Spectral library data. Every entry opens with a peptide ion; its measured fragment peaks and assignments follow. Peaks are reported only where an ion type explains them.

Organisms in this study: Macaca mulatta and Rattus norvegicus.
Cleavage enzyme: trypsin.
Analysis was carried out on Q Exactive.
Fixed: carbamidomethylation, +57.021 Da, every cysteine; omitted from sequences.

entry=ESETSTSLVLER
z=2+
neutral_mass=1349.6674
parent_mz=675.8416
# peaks
(102.055 57) "a1",(175.118 40) "y1",(189.086 20) "a2",(199.071 44) "b2-H2O",(201.123 7) "int. SL",(203.102 7) "int. ET-CO",
(213.086 16) "int. ET-H2O",(217.081 22) "b2",(231.097 16) "int. ET",(243.133 5) "int. LE",(304.161 18) "y2",(318.128 7) "a3",
(328.113 30) "b3-H2O",(346.122 9) "b3",(400.222 7) "y3-NH3",(417.244 51) "y3",(429.160 29) "b4-H2O",(516.190 7) "b5-H2O",
(516.312 54) "y4",(629.395 32) "y5",(716.427 86) "y6",(799.464 5) "y7-H2O",(817.474 85) "y7",(886.490 8) "y8-H2O",
(904.506 100) "y8",(987.536 7) "y9-H2O",(1005.553 80) "y9",(1134.594 25) "y10"
END
ID confidence: 99%